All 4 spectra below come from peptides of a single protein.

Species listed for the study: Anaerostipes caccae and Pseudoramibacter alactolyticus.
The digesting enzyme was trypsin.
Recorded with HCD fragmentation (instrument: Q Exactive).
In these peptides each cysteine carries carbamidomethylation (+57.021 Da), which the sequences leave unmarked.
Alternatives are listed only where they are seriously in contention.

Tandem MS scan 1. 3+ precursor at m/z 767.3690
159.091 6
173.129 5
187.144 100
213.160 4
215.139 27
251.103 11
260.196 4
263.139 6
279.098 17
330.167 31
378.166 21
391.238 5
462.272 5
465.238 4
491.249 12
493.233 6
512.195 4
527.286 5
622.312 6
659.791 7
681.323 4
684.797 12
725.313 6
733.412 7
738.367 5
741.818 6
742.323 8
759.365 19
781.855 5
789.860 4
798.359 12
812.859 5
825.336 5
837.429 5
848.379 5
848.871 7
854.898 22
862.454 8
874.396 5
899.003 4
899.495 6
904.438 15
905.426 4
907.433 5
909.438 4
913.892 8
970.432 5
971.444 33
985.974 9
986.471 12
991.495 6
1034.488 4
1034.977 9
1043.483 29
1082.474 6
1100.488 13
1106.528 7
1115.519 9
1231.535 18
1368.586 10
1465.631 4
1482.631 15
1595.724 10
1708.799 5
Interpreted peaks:
  187.14 a2
  213.16 internal VI
  215.14 b2
  251.10 internal DY-CO
  260.20 y2
  263.14 internal YV
  279.10 internal DY
  330.17 b3
  378.17 internal DYV
  391.24 y3
  462.27 y4
  465.24 a4
  491.25 internal LDYV
  493.23 b4
  512.20 internal NHME
  622.31 y5
  684.80 y11++
  741.82 y12++
  742.32 y12++ isotope
  759.37 y6
  798.36 y13++
  854.90 y14++
  874.40 y7
  904.44 y15++
  971.44 y8
  985.97 y16++
  986.47 y16++ isotope
  1034.98 y17-NH3++
  1043.48 y17++
  1082.47 y9-H2O
  1100.49 y9
  1231.54 y10
  1368.59 y11
  1482.63 y12
  1595.72 y13
  1708.80 y14
Peptide: TLDYVIINHMEPDHCAMLK
ID confidence: 0.99
Next best: nothing close

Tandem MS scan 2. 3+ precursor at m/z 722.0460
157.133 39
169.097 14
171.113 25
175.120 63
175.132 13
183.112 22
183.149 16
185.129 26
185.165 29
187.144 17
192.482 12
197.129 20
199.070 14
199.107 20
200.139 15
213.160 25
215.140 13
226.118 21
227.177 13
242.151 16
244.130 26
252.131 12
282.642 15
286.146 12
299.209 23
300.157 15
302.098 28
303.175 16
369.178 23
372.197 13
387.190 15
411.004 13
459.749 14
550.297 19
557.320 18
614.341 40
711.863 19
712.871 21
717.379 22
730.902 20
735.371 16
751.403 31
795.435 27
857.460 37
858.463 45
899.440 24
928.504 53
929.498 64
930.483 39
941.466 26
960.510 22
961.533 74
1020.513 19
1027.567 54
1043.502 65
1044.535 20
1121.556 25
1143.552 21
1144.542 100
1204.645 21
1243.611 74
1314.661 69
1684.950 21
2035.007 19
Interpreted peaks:
  175.12 y1
  183.11 b2-NH3
  200.14 b2
  557.32 y4
  614.34 y5
  711.86 y12++
  751.40 y6
  930.48 b9
  961.53 y8
  1121.56 y9
Peptide: KASNVEIGMICPLHGPVWR
ID confidence: 0.99
Next best: nothing close

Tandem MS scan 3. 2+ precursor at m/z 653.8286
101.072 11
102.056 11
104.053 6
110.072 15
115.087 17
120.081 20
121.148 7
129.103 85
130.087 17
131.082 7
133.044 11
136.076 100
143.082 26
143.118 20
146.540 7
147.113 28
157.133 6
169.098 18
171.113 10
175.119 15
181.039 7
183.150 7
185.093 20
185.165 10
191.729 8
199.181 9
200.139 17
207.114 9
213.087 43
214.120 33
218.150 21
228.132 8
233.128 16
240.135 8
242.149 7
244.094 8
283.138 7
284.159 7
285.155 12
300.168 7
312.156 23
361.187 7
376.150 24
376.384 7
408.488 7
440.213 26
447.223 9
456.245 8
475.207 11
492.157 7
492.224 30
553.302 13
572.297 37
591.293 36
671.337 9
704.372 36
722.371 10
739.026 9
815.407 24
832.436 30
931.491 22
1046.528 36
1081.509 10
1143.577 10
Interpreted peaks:
  101.07 imm Q
  129.10 y1-H2O
  130.09 y1-NH3
  133.04 imm C(cam)
  136.08 imm Y
  147.11 y1
  185.09 internal PD-CO
  200.14 y2-H2O
  213.09 internal PD
  218.15 y2
  228.13 internal VQ
  233.13 a2
  242.15 internal QI
  312.16 internal PDV
  376.15 b3
  440.21 internal PDVQ
  456.25 internal DVQI
  492.22 y4
  553.30 internal PDVQI
  572.30 y10++
  591.29 y5
  704.37 y6
  815.41 y7-NH3
  832.44 y7
  931.49 y8
  1046.53 y9
  1143.58 y10
Peptide: YPDVQIVCNAK
ID confidence: 0.99
Next best: nothing close

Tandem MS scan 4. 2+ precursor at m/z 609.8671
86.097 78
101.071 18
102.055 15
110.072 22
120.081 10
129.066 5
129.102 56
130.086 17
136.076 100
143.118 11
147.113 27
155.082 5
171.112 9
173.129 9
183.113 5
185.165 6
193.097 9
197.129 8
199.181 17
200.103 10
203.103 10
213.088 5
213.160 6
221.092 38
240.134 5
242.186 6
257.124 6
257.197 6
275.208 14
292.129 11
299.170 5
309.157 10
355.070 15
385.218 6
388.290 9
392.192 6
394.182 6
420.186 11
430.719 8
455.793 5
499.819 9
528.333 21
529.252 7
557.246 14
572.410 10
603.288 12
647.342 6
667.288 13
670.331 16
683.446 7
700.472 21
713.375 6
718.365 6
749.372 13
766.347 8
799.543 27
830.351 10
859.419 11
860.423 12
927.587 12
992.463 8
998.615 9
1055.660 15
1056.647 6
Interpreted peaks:
  86.10 imm L/I
  101.07 imm Q
  129.07 internal GA
  129.10 y1-H2O
  130.09 y1-NH3
  136.08 imm Y
  147.11 y1
  193.10 a2
  200.10 internal AQ
  221.09 b2
  242.19 internal LK
  257.20 y2-H2O
  275.21 y2
  292.13 b3
  299.17 internal AQV
  388.29 y3
  392.19 a4
  420.19 b4
  455.79 y8-NH3++
  499.82 y9++
  528.33 y10++
  572.41 y5
  683.45 y6-NH3
  700.47 y6
  718.37 b7
  799.54 y7
  927.59 y8
  1055.66 y10
Peptide: YGAQVQALLKK
ID confidence: 0.99
Next best: nothing close
Looks chimeric with: ANAHYIVTEYGM[Oxidation]ANMK (3+), giving b3 257.12, b4 394.18, b5 557.25, y6 667.29, b6 670.33, y7 830.35

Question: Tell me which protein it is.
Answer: Metallo-beta-lactamase domain protein (ANACAC_01512, B0MD69, Anaerostipes caccae).

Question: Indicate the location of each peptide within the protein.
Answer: TLDYVIINHMEPDHCAMLK (72-90), YPDVQIVCNAK (96-106), YGAQVQALLKK (203-213), KASNVEIGMICPLHGPVWR (213-231).

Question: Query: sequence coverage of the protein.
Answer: The peptides cover 59 of the 398 residues, i.e. 15%.